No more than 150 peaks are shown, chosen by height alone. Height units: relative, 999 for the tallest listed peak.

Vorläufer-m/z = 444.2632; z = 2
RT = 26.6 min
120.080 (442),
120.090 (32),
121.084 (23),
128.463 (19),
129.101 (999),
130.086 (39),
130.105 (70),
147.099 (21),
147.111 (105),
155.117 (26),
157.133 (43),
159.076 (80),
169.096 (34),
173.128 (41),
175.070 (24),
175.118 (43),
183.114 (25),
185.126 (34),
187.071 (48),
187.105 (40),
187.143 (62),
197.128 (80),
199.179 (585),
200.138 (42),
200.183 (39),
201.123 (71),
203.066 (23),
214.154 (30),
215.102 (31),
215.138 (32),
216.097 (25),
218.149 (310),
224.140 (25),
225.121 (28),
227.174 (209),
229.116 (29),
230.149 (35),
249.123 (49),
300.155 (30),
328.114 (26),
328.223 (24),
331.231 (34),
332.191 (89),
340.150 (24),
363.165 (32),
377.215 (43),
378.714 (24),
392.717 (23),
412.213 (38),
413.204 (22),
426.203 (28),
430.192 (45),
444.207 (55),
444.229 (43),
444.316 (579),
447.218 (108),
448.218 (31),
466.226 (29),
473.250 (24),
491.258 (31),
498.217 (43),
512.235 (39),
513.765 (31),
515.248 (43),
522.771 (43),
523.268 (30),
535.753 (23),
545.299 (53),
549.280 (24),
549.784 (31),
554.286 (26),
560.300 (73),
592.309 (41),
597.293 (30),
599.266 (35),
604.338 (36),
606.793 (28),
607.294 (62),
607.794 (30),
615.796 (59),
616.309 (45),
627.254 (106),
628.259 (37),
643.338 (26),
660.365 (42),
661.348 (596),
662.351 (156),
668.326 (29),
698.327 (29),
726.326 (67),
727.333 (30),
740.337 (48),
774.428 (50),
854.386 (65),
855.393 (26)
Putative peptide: LITLDNAK
Assignment confidence: very high, 99%
Calculated monoisotopic mass: 886.5124 Da | Mass error: -0.6 ppm | Share of listed intensity explained: 51% | Bonds covered: 7 of 7 | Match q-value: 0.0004 | Source protein: ETS class transcription factor (ets-6, O01525) | Residues: 738-745 | Protein's organism: Caenorhabditis elegans
Fragment matches: y1 (147.111), y2 (218.149), y3 (332.191), y4 (447.218), y5 (560.300), y6 (661.348), y7 (774.428), b2 (227.174), b3 (328.223), y1-H2O (129.101), y1-NH3 (130.086), y2-H2O (200.138), y2-NH3 (201.123), y4-NH3 (430.192), y6-H2O (643.338), y7-H2O²⁺ (378.714), a2 (199.179), internal-TLDN (444.207), y1-H2O iso1 (130.105), a2 iso1 (200.183), y4 iso1 (448.218), y6 iso1 (662.351)

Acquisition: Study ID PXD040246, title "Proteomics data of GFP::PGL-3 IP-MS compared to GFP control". Species of origin: Caenorhabditis elegans. Conditions of this sample: material: embryos; treatment: heat stress (26 °C); extract: GFP-Trap immunoprecipitation. For digestion, trypsin was used. The fragmentation method was HCD, and the measurements were made on Orbitrap Exploris 480.